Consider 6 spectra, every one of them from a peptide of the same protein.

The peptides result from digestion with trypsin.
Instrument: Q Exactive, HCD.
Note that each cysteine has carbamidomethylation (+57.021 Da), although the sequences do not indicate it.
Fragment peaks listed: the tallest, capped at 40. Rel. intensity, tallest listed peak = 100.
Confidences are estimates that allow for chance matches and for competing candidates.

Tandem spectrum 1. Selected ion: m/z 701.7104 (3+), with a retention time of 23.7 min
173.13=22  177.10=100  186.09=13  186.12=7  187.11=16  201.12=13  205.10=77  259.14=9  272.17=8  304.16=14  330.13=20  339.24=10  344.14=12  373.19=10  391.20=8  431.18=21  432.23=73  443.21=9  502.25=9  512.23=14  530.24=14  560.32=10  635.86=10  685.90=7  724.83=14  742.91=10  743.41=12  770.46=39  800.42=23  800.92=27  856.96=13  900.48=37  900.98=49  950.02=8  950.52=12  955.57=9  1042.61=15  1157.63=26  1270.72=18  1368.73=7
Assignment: GFVSIDDVIDSGKPLKPGMK, 0.99
Annotation: int(SI-CO) 173.13, a2 177.10, int(GK) 186.12, int(VS) 187.11, int(SI) 201.12, b2 205.10, b3 304.16, int(DDV) 330.13, int(KPL) 339.24, int(IDD) 344.14, b4-H2O 373.19, b4 391.20, int(SIDD) 431.18, y4 432.23, int(IDDV) 443.21, y5 560.32, y12++ 635.86, y14++ 742.91, y14++ iso1 743.41, y7 770.46, y15++ 800.42, y15++ iso1 800.92, y16++ 856.96, y17++ 900.48, y17++ iso1 900.98, y18++ 950.02, y18++ iso1 950.52, y9 955.57, y10 1042.61, y11 1157.63, y12 1270.72

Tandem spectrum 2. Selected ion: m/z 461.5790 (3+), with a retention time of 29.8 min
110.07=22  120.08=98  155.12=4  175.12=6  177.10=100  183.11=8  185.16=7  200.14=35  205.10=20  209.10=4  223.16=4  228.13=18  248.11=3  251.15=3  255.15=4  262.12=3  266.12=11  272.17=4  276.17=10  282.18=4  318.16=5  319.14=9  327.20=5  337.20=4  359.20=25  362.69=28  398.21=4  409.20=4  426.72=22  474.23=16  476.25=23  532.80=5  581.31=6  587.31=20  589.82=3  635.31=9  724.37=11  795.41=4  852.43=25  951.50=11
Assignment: GFNLVGAHIDSPR, 0.99
Annotation: Imm-H 110.07, Imm-F 120.08, y1 175.12, a2 177.10, int(NL-CO) 200.14, b2 205.10, int(AH) 209.10, int(HI-CO) 223.16, int(NL) 228.13, int(HI) 251.15, y2-NH3 255.15, int(FN) 262.12, int(GAH) 266.12, y2 272.17, b3 319.14, int(NLV) 327.20, y3 359.20, y6++ 362.69, y7++ 398.21, y8++ 426.72, y4 474.23, y9++ 476.25, y10++ 532.80, y11-NH3++ 581.31, y5 587.31, y11++ 589.82, y6 724.37, y7 795.41, y8 852.43, y9 951.50

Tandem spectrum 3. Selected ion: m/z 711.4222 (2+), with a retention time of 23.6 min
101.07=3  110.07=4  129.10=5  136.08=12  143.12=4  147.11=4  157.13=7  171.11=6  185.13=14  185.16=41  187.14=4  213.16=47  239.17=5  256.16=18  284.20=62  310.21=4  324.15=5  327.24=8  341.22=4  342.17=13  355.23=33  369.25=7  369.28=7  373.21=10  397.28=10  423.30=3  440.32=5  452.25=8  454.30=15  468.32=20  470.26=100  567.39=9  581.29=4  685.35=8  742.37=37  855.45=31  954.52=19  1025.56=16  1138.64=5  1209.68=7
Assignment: IVALAVIGSQPPEK, 0.99
Annotation: Imm-Q 101.07, y1-H2O 129.10, int(VA-CO) 143.12, y1 147.11, int(AL-CO) 157.13, int(VA) 171.11, int(AL) 185.13, a2 185.16, b2 213.16, int(ALA) 256.16, b3 284.20, int(PPE) 324.15, int(AVIG) 341.22, int(VALA) 355.23, a4 369.28, y3 373.21, b4 397.28, a5 440.32, y4-H2O 452.25, b5 468.32, y4 470.26, b6 567.39, y5-NH3 581.29, y6 685.35, y7 742.37, y8 855.45, y9 954.52, y10 1025.56, y11 1138.64, y12 1209.68

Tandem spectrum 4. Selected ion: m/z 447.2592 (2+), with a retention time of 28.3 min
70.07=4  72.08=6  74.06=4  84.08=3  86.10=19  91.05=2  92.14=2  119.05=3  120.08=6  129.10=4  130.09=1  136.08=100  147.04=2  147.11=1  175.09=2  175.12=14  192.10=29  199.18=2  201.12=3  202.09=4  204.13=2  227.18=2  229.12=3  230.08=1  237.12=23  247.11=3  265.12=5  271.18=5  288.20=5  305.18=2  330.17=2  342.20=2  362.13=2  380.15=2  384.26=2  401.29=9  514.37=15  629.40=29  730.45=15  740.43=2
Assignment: YTDIILR, 0.99
Annotation: Imm-T 74.06, Imm-L/I 86.10, Imm-Y 136.08, y1 175.12, int(II-CO) 199.18, int(DI-CO) 201.12, int(II) 227.18, int(DI) 229.12, a2 237.12, b2-H2O 247.11, b2 265.12, y2-NH3 271.18, y2 288.20, int(TDI) 330.17, int(DII) 342.20, b3-H2O 362.13, b3 380.15, y3-NH3 384.26, y3 401.29, y4 514.37, y5 629.40, y6 730.45

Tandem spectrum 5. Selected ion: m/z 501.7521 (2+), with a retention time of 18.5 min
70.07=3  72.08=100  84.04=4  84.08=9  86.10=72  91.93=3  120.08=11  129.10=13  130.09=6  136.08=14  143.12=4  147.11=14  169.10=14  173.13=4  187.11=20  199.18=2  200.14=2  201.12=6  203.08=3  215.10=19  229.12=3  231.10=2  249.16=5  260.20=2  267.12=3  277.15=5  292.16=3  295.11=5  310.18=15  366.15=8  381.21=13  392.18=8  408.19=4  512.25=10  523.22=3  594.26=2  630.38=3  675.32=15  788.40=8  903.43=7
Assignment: VDIYMAYK, 0.99
Annotation: Imm-V 72.08, Imm-K-NH3 84.08, Imm-L/I 86.10, y1-H2O 129.10, y1-NH3 130.09, Imm-Y 136.08, y1 147.11, a2 187.11, int(DI-CO) 201.12, int(MA) 203.08, b2 215.10, int(DI) 229.12, int(IY-CO) 249.16, int(YM-CO) 267.12, int(IY) 277.15, y2-H2O 292.16, int(YM) 295.11, y2 310.18, int(YMA) 366.15, y3 381.21, int(DIY) 392.18, int(IYM) 408.19, y4 512.25, int(DIYM) 523.22, y5 675.32, y6 788.40, y7 903.43

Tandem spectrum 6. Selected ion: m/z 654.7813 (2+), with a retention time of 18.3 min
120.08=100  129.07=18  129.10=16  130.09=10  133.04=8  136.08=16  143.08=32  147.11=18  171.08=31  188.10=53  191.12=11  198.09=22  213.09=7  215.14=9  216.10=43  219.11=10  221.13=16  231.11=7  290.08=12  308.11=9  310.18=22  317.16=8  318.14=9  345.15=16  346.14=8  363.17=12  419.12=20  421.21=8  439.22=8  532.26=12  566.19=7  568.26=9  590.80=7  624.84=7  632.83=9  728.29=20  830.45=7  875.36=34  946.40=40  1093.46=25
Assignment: NTFAFCEEYK, 0.99
Annotation: Imm-F 120.08, y1-H2O 129.10, y1-NH3 130.09, Imm-C(cam) 133.04, Imm-Y 136.08, y1 147.11, a2 188.10, int(FA-CO) 191.12, b2-H2O 198.09, b2 216.10, int(FA) 219.11, int(CE) 290.08, int(FC) 308.11, y2 310.18, b3-H2O 345.15, b3-NH3 346.14, b3 363.17, int(CEE) 419.12, y3-H2O 421.21, y3 439.22, int(FCEE) 566.19, y4 568.26, y5 728.29, y6 875.36, y7 946.40, y8 1093.46

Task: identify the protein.
M18 family aminopeptidase (Cthe_0726, A3DDD2, Acetivibrio thermocellus).

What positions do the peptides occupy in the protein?
NTFAFCEEYK (55-64), GFVSIDDVIDSGKPLKPGMK (88-107), IVALAVIGSQPPEK (116-129), GFNLVGAHIDSPR (130-142), YTDIILR (357-363), VDIYMAYK (483-490).

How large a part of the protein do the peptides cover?
Residue count: 72 covered of 500 total (14%).